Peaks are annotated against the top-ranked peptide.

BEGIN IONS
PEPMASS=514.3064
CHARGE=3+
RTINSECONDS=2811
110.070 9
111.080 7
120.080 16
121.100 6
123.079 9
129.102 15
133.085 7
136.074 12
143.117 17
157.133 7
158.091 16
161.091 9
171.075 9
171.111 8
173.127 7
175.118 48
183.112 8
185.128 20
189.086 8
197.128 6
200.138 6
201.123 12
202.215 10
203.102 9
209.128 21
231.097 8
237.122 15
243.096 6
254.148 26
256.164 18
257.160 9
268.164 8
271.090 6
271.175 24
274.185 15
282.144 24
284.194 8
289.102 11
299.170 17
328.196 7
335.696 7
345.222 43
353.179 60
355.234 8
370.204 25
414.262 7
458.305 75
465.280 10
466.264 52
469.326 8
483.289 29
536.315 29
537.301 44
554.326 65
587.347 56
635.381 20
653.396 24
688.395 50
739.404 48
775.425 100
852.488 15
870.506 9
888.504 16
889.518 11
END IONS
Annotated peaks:
y1: 175.118
y2: 274.185
y3: 345.222
y4: 458.305
y5: 587.347
y6: 688.395
y7: 775.425
y8: 888.504
b2: 299.170
b3: 370.204
b4: 483.289
b5: 554.326
b6: 653.396
y2-17: 257.160
y3-17: 328.196
y6-18^2: 335.696
y8-18: 870.506
b2-17: 282.144
b3-17: 353.179
b4-18: 465.280
b4-17: 466.264
b5-18: 536.315
b5-17: 537.301
b6-18: 635.381
a1: 158.091
a2: 271.175
internal AV-28: 143.117
internal IA-28: 157.133
internal ST-28: 161.091
internal ST-18: 171.075
internal AV: 171.111
internal LS-28: 173.127
internal LS-18: 183.112
internal IA: 185.128
internal ST: 189.086
internal LS: 201.123
internal TE-28: 203.102
internal TE: 231.097
internal ALA: 256.164
internal LAV: 284.194
internal ALAV: 355.234
Match: [+57.0215]-QIALAVLSTELAVR, 30%; something unlisted, 70%

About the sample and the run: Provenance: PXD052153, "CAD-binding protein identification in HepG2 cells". The sample is from Homo sapiens. Enzymatic digestion was performed using trypsin. Note that the data were acquired on Q Exactive with HCD fragmentation.